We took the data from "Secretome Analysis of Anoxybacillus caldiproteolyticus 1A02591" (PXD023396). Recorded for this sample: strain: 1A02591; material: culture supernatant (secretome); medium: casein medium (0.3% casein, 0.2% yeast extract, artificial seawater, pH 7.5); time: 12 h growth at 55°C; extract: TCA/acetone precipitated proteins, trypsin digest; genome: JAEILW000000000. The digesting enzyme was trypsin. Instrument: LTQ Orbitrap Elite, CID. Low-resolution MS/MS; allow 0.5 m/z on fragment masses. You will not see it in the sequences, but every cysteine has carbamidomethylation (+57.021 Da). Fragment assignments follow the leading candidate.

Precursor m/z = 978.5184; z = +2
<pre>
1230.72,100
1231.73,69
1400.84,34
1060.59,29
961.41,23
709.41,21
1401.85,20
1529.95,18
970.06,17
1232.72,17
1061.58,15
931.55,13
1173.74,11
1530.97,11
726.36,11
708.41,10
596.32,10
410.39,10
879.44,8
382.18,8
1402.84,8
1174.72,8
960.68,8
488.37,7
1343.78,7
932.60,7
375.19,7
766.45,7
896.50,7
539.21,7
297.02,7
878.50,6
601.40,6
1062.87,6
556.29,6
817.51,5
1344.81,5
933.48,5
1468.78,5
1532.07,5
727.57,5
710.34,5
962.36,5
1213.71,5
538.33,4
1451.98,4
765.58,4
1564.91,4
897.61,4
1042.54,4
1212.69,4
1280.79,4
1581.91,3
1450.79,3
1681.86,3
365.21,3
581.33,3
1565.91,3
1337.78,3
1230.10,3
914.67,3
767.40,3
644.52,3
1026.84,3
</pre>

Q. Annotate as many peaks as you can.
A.
- y3, 375.19
- y4, 488.37
- y5, 601.40
- y7, 817.51
- y8, 931.55
- y9, 1060.59
- y10, 1173.74
- y11, 1230.72
- y12, 1343.78
- y13, 1400.84
- y14, 1529.95
- b5, 556.29
- b7, 726.36
- b9, 896.50
- b14, 1468.78
- b15, 1581.91
- y9-H2O, 1042.54
- y11-NH3, 1213.71
- b4-NH3, 410.39
- b5-H2O, 538.33
- b5-NH3, 539.21
- b6-NH3, 596.32
- b7-H2O, 708.41
- b7-NH3, 709.41
- b8-NH3, 766.45
- b9-H2O, 878.50
- b13-H2O, 1337.78
- b14-H2O, 1450.79
- b15-NH3, 1564.91
- b9-NH3 or y16²⁺, 879.44
- b7-NH3+i, 710.34
- b8-NH3+i, 767.40
- b9+i, 897.61
- y8+i, 932.60
- y9+i, 1061.58
- y10+i, 1174.72
- y11+i, 1231.73
- y12+i, 1344.81
- y13+i, 1401.85
- y14+i, 1530.97
- b15-NH3+i, 1565.91

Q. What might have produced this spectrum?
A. QANIEGIGLENTDIIVEK
Confidence: very strong
Could also be: none

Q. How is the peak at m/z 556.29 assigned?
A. The peak at m/z 556.29 is b5: the first 5 residues (QANIE), charge 1+.

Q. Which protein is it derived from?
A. Dihydrolipoyl dehydrogenase (HNR31_000138, A0A7W0BYF8), residues 281 to 298.

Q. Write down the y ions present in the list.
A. y3, y4, y5, y7, y8, y9, y10, y11, y12, y13 and y14.

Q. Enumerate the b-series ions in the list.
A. b5, b7, b9, b14 and b15.